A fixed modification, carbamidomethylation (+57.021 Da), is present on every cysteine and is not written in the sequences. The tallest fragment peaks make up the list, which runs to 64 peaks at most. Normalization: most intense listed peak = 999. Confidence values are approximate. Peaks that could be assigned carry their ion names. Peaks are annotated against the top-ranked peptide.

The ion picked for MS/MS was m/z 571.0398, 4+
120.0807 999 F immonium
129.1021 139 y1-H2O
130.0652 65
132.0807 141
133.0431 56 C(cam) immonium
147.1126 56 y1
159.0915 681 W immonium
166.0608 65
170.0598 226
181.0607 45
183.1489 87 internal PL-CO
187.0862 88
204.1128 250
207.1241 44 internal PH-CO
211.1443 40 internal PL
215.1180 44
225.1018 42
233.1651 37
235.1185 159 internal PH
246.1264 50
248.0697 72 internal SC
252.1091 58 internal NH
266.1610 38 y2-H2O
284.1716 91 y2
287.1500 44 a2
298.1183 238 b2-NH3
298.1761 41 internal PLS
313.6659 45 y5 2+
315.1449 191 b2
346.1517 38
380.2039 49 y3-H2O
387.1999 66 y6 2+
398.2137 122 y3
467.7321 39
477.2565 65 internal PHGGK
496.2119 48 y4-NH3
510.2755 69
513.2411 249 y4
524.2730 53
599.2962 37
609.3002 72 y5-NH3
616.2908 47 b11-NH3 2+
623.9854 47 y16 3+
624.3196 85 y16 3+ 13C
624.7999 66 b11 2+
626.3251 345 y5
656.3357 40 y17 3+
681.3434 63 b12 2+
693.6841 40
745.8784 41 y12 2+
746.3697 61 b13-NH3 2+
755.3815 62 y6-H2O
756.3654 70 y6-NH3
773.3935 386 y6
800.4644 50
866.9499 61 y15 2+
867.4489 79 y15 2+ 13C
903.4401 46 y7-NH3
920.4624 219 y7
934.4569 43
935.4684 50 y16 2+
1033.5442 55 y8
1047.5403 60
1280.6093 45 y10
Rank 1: WQPHGGKPLSCLFFLDNHK
Estimated confidence: 0.99
Next best: none
Mods: only the fixed ones; Calculated monoisotopic mass: 2280.1262 Da; Precursor mass error: +1.7 ppm; Bond coverage: 13 of 18; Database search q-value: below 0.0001; Organism: Trichoplusia ni; Neutral mass: 2280.130 Da; Order taken from the database: W1-Q2, G5-K7, P8-L9, S10-C11

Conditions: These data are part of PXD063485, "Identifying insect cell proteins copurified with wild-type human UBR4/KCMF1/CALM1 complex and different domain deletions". Organism: Trichoplusia ni. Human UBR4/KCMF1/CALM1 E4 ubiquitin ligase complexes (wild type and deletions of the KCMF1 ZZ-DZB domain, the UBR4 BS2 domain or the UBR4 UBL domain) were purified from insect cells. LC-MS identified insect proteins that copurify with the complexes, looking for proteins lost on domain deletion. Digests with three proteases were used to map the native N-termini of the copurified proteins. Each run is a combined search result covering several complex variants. Conditions of this sample: strain: High Five cells; material: purified recombinant human UBR4/KCMF1/CALM1 complex with copurified insect proteins; extract: HisTrap affinity and size-exclusion purification. Protease for the digest: trypsin. Instrument = Orbitrap Exploris 480; fragmentation = HCD.